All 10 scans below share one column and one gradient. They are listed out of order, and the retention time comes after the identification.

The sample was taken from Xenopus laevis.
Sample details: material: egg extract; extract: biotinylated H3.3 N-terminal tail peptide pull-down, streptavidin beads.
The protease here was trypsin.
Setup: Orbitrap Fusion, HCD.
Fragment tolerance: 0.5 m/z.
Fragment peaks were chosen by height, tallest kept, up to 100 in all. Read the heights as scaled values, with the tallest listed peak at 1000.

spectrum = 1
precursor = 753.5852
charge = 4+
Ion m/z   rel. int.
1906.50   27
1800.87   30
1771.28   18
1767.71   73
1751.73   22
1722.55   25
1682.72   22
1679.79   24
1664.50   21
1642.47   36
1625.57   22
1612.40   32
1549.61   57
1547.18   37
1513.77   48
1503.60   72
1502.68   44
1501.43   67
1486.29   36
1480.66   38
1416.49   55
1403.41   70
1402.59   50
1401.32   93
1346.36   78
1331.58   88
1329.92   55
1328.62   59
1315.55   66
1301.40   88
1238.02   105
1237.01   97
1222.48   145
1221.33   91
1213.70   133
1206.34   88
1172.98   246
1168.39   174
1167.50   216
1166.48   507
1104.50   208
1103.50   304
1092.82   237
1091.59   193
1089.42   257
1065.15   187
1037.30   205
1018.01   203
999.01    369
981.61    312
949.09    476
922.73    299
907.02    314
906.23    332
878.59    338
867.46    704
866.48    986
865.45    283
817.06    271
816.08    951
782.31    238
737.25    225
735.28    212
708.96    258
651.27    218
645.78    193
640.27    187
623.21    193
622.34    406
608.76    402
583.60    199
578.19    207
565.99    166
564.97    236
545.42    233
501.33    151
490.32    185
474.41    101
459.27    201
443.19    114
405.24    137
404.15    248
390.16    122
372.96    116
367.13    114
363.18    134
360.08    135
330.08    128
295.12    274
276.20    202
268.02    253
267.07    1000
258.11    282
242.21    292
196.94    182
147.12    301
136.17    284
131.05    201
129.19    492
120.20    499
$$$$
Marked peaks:
120.20	imm F
129.19	y1-H2O
136.17	imm Y
147.12	y1
258.11	y2-H2O
267.07	a2
276.20	y2
295.12	b2
459.27	y7(2+)
608.76	y10(2+)
651.27	y5
981.61	y17(2+)
1091.59	y19(2+)
1103.50	y9
1104.50	y9 iso1
1172.98	y20(2+)
1213.70	y21-H2O(2+)
1222.48	y21(2+)
1331.58	y11 or b12
1402.59	y12
1549.61	y13
1767.71	y15
First choice: FFTGDVYGYHGSMFADLGEHEFVEEK
Confidence in the match: 99%
Recorded at 89.2 min

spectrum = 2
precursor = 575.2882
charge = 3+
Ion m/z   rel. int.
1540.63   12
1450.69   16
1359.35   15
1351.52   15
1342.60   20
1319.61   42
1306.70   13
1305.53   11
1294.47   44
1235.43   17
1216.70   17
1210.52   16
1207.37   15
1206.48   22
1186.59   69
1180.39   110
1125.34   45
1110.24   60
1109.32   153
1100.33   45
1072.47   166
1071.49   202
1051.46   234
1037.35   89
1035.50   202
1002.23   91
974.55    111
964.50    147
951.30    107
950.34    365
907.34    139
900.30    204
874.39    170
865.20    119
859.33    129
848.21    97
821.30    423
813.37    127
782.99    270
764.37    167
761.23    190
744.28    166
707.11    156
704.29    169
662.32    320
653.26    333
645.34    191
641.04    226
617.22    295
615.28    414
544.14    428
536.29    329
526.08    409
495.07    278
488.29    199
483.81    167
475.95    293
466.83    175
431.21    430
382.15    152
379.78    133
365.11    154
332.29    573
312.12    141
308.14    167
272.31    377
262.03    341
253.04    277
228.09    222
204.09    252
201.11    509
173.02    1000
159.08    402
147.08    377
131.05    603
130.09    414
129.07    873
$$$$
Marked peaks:
129.07	y1-H2O
131.05	a2
147.08	y1
159.08	b2
201.11	b4(2+)
204.09	y2
272.31	b3
308.14	y6(2+)
332.29	y3
431.21	y4
536.29	y10(2+)
544.14	y5
615.28	y6
653.26	b6
662.32	y12(2+)
761.23	b14(2+)
859.33	y8
865.20	b8
974.55	y9
1071.49	y10
1072.47	y10 iso1
1109.32	b10
1110.24	b10 iso1
1180.39	b11
1186.59	y11
First choice: SAIEHDPDEDALVKGK
Confidence in the match: 99%
Recorded at 20.4 min

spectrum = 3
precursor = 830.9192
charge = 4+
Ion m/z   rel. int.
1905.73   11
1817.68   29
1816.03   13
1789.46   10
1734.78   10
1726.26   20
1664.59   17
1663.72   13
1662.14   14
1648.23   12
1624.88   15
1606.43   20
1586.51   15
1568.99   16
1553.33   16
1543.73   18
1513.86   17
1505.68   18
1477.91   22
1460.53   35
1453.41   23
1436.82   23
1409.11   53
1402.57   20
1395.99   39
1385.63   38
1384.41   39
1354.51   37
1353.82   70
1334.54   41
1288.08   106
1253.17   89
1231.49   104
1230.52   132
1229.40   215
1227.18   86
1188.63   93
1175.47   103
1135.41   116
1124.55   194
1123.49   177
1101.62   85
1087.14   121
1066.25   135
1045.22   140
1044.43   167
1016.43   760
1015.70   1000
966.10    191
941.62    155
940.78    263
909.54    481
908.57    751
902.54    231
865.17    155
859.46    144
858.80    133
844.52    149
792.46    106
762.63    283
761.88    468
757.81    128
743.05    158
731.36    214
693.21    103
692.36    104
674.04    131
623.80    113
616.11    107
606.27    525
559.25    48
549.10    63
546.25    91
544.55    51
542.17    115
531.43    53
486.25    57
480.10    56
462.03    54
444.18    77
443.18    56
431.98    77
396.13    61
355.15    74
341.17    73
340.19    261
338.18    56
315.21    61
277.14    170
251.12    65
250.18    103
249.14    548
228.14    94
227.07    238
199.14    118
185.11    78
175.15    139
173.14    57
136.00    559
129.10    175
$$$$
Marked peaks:
136.00	imm Y
175.15	y1
249.14	a2
277.14	b2
546.25	y4
606.27	y16(3+)
616.11	b5
623.80	y11(2+)
692.36	y12(2+) or b18(3+)
731.36	y6
743.05	y13(2+)
844.52	y7
902.54	y24(3+)
908.57	y16(2+)
966.10	y17(2+)
1015.70	y27(3+)
1044.43	y9
1066.25	y19(2+)
1123.49	y20(2+)
1175.47	y10
1288.08	y23(2+)
1505.68	b13
1816.03	y16
First choice: YLPELMAEKDSLDPSFTHAMSLLGKEIER
Confidence in the match: 99%
Recorded at 101.2 min

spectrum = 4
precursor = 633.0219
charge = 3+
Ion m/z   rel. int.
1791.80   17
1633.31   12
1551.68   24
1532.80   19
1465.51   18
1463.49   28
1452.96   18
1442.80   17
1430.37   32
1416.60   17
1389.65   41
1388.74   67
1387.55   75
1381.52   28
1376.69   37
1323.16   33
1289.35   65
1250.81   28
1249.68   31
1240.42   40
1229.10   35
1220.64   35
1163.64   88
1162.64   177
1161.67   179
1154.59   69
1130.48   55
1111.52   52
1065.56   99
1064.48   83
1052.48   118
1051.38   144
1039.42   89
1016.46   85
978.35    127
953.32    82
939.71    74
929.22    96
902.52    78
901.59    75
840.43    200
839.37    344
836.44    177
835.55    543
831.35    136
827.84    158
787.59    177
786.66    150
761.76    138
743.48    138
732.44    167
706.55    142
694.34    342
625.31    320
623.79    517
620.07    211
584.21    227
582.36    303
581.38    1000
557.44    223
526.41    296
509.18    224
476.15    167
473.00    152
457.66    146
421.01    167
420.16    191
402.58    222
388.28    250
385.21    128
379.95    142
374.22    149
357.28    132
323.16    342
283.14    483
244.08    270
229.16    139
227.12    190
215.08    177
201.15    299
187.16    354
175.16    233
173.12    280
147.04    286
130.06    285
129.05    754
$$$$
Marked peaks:
129.05	b2
147.04	y1
244.08	y4(2+)
323.16	y9(3+)
388.28	y3
420.16	y8(2+)
557.44	y16(3+)
581.38	y11(2+)
584.21	y5
694.34	y13(2+)
835.55	y16(2+)
839.37	y8
840.43	y8 iso1
1064.48	y10
1161.67	y11
1387.55	y13
1388.74	y13 iso1
First choice: AGVPGQPEPPKPSAPVQLK
Confidence in the match: 99%
Recorded at 43.5 min

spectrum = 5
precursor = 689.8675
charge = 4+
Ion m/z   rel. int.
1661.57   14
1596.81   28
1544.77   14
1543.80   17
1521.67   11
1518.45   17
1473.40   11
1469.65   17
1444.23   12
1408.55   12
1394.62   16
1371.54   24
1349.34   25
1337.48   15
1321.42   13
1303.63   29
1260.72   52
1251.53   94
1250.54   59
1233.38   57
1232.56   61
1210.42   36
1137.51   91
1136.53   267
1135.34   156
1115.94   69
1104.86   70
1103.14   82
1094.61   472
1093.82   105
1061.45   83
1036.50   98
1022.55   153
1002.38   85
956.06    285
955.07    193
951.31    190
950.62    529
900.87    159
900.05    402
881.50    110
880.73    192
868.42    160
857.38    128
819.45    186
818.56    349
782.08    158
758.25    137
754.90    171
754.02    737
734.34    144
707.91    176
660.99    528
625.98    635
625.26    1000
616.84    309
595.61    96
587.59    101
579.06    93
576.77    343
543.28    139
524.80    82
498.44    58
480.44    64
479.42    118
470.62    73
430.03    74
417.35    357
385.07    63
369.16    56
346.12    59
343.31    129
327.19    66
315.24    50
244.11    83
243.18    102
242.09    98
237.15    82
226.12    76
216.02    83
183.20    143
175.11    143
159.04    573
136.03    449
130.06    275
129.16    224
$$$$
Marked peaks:
136.03	imm Y
159.04	imm W
175.11	y1
216.02	a2 or b4(2+)
226.12	b2-H2O
315.24	a3
343.31	b3
498.44	y4-NH3
543.28	b5
576.77	y10(2+)
625.26	y11(2+)
625.98	b11(2+)
660.99	y12(2+)
754.02	y13(2+)
758.25	b7
818.56	y14(2+)
857.38	b8
900.05	y15(2+)
950.62	y16(2+)
956.06	b17-H2O(2+)
1250.54	b11
1303.63	y12-NH3
First choice: KDVSINTVTYEWAPPVQNQALARR
Confidence in the match: 99%
Recorded at 65.4 min

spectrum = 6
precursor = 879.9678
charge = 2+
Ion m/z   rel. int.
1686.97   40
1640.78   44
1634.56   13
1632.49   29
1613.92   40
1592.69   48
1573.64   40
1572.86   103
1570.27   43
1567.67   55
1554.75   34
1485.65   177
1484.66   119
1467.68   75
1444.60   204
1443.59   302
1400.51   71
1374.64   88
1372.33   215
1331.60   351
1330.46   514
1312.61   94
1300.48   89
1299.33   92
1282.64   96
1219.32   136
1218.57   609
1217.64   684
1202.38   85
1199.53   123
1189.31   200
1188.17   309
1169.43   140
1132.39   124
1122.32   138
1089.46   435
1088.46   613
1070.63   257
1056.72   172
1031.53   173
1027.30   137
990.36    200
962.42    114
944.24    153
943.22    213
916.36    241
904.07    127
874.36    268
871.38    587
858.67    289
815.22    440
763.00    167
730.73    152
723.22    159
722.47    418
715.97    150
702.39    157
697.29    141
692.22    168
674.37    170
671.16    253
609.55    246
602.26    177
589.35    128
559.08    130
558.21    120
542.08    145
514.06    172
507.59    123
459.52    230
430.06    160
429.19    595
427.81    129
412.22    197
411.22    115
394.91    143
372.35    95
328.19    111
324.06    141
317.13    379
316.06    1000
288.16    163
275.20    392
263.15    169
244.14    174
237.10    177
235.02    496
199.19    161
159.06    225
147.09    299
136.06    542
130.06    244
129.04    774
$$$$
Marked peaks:
129.04	y1-H2O
147.09	y1
275.20	y2
288.16	a2
316.06	b2
411.22	b3-H2O
429.19	b3
430.06	b3 iso1
542.08	b4
609.55	y11(2+)
671.16	b5
722.47	y13(2+)
871.38	precursor-H2O(2+)
916.36	y8
1031.53	y9
1088.46	y10
1089.46	y10 iso1
1199.53	y11-H2O
1217.64	y11
1218.57	y11 iso1
1282.64	b11-H2O
1312.61	y12-H2O
1330.46	y12
1331.60	y12 iso1
1443.59	y13
1444.60	y13 iso1
1467.68	b13-NH3
1484.66	b13
1554.75	y14-H2O
1572.86	y14
First choice: WELIEGDAEKEALKK
Confidence in the match: 99%
Recorded at 44.5 min

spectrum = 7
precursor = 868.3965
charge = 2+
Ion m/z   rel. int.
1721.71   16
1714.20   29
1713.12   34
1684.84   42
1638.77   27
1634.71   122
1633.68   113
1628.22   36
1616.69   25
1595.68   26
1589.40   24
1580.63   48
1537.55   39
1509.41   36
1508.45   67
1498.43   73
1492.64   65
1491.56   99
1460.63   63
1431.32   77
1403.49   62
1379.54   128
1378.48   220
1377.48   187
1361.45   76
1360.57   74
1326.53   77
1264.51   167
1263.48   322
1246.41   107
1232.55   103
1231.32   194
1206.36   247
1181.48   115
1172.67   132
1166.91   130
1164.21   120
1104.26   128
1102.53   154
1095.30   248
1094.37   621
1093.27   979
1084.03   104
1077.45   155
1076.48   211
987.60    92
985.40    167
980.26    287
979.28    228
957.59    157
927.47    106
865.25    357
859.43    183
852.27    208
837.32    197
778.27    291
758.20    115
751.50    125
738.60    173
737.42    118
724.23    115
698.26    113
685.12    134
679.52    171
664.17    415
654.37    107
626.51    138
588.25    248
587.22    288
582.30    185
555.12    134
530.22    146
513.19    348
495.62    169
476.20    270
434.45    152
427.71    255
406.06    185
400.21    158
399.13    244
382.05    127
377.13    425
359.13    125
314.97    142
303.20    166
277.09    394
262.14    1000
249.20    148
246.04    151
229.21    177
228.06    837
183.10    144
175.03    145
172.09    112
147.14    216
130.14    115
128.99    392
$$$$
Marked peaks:
175.03	y1
228.06	b2
262.14	y2
359.13	b3
377.13	y3
476.20	y4
513.19	b5-NH3
530.22	b5
664.17	y6
778.27	y7
859.43	precursor-H2O(2+)
865.25	y8
979.28	y9
1093.27	y10
1094.37	y10 iso1
1206.36	y11
1246.41	y12-NH3
1263.48	y12
1264.51	y12 iso1
1360.57	y13-NH3
1361.45	y13-NH3 iso1
1377.48	y13
1491.56	y14-NH3
1492.64	y14-NH3 iso1
1508.45	y14
1509.41	y14 iso1
First choice: INMNGINNSNGMVDSR
Confidence in the match: 99%
Recorded at 43.3 min

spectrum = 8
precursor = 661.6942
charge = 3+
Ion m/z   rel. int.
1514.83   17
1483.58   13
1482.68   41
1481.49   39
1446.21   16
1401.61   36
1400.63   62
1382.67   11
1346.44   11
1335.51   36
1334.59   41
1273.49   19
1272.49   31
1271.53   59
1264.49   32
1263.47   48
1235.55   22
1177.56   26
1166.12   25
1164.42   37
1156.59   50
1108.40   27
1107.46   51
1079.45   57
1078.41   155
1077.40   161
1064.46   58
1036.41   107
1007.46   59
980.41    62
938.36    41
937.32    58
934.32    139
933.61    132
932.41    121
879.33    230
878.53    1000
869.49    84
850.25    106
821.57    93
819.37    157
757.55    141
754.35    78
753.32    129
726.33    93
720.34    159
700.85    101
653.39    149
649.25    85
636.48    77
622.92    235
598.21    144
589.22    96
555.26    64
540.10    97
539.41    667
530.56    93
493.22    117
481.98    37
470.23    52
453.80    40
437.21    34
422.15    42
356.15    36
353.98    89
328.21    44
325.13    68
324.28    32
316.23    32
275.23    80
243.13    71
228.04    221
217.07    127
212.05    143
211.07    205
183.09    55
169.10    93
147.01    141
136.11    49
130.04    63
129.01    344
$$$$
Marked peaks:
129.01	y1-H2O
147.01	y1
211.07	b2-NH3
228.04	b2
275.23	y2
422.15	y3
470.23	b6
493.22	y4
555.26	a7
636.48	y12(2+)
649.25	y6
700.85	y13(2+)
720.34	y7
757.55	y14(2+)
819.37	y8
821.57	y16(2+)
850.25	y17(2+)
869.49	y18-H2O(2+)
878.53	y18(2+)
932.41	y9
933.61	y19-H2O(2+)
1156.59	y11
1164.42	b12
1263.47	b13
1264.49	b13 iso1
1271.53	y12
1272.49	y12 iso1
1334.59	b14
1335.51	b14 iso1
1382.67	y13-H2O
1400.63	y13
1401.61	y13 iso1
First choice: VQGGGALEDSHLVAGVAFKK
Confidence in the match: 99%
Recorded at 45.9 min

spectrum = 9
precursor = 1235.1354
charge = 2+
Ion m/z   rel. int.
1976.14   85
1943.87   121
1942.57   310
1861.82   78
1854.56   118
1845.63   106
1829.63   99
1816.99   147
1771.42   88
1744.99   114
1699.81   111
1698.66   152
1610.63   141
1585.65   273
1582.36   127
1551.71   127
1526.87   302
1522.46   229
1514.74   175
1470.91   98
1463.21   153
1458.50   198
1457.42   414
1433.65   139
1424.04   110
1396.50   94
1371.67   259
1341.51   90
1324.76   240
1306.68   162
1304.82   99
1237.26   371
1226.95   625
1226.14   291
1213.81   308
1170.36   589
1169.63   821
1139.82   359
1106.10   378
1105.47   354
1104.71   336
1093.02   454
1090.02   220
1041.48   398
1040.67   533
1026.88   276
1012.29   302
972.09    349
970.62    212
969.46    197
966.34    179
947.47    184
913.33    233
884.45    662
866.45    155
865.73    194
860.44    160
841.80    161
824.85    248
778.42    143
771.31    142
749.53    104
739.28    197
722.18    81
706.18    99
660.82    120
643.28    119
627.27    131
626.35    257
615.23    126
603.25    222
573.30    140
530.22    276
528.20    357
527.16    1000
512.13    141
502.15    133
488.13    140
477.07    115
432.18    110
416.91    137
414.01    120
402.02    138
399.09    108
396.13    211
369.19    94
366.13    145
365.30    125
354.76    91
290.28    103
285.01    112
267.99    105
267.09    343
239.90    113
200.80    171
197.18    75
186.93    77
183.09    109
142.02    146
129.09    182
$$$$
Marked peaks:
186.93	a2
197.18	b2-H2O
502.15	a5
512.13	b5-H2O
527.16	y4
528.20	y4 iso1
530.22	b5
615.23	a6
626.35	y5
627.27	y5 iso1
643.28	b6
739.28	y6
771.31	b7
866.45	b8-H2O
884.45	b8
969.46	y8
970.62	y16(2+)
972.09	b17(2+)
1012.29	b9
1040.67	b18(2+)
1093.02	y18(2+)
1169.63	b20(2+) or y20-H2O(2+)
1226.14	precursor-H2O(2+)
1226.95	precursor-NH3(2+)
1371.67	b12
1457.42	y12
1458.50	y12 iso1
1585.65	y13
1698.66	y14
1699.81	y14 iso1
First choice: ITADELKLKTEEETELVHEEL
Confidence in the match: 99%
Recorded at 75.1 min

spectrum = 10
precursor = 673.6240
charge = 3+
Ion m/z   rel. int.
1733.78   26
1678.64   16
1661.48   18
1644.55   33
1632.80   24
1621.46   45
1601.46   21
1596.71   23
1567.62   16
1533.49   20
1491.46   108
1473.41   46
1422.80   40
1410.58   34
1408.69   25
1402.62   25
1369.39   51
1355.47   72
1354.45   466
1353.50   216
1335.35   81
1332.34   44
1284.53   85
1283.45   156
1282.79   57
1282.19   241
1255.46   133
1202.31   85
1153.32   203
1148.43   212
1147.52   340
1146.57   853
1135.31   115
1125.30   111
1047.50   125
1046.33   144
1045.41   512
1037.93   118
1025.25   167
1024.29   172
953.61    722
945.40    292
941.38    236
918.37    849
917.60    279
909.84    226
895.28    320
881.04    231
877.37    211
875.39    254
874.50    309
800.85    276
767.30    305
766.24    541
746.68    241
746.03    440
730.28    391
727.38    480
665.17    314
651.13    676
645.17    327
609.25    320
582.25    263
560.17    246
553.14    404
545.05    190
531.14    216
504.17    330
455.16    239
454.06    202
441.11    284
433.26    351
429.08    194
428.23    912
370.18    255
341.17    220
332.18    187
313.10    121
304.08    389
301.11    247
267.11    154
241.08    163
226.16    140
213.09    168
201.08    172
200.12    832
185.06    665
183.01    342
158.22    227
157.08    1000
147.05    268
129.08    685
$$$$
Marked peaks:
157.08	a2 or y1-H2O
185.06	b2
304.08	y2
433.26	y3
504.17	y4
651.13	y5
746.03	y12(2+)
766.24	y6
767.30	y6 iso1
800.85	y13-H2O(2+)
874.50	y14(2+)
877.37	y7-H2O
895.28	y7
917.60	y15(2+)
953.61	y16(2+)
1024.29	y8
1153.32	y9
1353.50	y11
1473.41	y12-NH3
First choice: LASEQHAEEEEDFAEER
Confidence in the match: 99%
Recorded at 25.7 min